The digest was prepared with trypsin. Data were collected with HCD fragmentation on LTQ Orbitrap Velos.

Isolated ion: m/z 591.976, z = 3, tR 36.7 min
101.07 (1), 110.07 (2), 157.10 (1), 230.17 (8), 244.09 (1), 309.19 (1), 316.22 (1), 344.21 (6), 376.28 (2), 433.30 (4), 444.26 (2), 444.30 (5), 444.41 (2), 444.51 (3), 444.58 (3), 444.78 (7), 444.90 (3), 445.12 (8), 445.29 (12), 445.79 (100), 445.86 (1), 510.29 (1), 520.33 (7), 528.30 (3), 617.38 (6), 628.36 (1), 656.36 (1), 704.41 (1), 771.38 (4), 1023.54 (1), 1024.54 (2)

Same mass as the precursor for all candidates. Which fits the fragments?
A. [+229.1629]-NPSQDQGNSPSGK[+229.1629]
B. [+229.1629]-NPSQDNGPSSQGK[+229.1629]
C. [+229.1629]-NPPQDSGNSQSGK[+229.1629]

Best fit: A

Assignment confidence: almost certain
Identified fragments: 101.07 immonium Q | 230.17 whole tag | 309.19 y4++ | 316.22 a1+ | 344.21 b1+ | 376.28 y1+ | 433.30 y2+ | 510.29 b3-H2O+ | 520.33 y3+ | 528.30 b3+ | 617.38 y4+ | 628.36 a4+ | 656.36 b4+ | 704.41 y5+ | 771.38 b5+